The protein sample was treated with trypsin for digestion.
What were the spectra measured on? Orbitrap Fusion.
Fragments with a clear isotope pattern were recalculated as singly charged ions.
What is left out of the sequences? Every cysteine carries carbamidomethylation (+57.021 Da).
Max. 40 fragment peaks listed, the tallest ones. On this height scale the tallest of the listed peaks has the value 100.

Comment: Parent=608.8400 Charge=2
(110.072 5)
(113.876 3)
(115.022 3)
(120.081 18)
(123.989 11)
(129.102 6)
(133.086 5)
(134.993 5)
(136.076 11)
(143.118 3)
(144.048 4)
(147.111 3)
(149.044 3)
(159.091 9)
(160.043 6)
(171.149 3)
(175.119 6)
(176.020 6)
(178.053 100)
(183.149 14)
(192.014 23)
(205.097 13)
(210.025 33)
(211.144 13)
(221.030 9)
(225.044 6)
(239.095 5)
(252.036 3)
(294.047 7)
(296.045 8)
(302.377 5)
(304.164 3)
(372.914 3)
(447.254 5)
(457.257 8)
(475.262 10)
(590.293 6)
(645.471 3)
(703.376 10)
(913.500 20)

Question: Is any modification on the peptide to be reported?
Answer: Nope.

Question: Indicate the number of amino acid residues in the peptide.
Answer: 12 amino acid residues.

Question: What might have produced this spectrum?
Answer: FGVPLIDGGSVR
ID confidence: high, 99%

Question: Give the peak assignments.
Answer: 120.081 is immonium F, 175.119 is y1+, 205.097 is b2+, 304.164 is b3+, 457.257 is y9++, 475.262 is y5+, 590.293 is y6+, 703.376 is y7+, 913.500 is y9+